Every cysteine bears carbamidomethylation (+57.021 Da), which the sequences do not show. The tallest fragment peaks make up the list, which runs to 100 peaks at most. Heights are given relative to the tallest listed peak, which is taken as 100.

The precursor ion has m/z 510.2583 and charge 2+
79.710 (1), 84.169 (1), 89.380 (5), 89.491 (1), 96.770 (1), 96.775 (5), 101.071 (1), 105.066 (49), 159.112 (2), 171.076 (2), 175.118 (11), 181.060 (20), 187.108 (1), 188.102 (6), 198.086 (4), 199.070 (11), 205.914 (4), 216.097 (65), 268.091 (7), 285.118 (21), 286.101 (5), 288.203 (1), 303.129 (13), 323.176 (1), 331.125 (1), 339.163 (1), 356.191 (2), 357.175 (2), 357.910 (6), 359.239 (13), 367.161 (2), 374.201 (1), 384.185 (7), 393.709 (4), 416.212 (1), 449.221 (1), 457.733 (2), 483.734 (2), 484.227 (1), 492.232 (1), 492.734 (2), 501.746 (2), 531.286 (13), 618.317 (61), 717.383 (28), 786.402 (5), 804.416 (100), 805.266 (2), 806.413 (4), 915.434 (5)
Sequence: SQSVSGDAIR
Est. probability: 0.99
PTMs: none; Formula: C40H70N14O17; Theoretical neutral mass: 1018.5043 Da; Mass error: -2.2 ppm; Bond coverage: 7 of 9; Observed mass: 1018.502 Da
Ions assigned:
101.071,immonium Q
159.112,int. SV-CO
175.118,y1+
187.108,int. SV
188.102,a2+
198.086,b2-H2O+
199.070,b2-NH3+
216.097,b2+
285.118,b3-H2O+
286.101,b3-NH3+
288.203,y2+
303.129,b3+
331.125,int. SGDA
357.175,int. GDAI
359.239,y3+
384.185,b4-H2O+
393.709,y8-H2O++
457.733,y9-H2O++
501.746,prec-NH3++
531.286,y5+
618.317,y6+
717.383,y7+
786.402,y8-H2O+
804.416,y8+

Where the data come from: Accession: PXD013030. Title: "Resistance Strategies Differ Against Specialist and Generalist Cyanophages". Conditions of this sample: organism: Synechococcus; treatment: cyanophage infection. Proteolysis was carried out with trypsin. Recorded with HCD fragmentation (instrument: Q Exactive).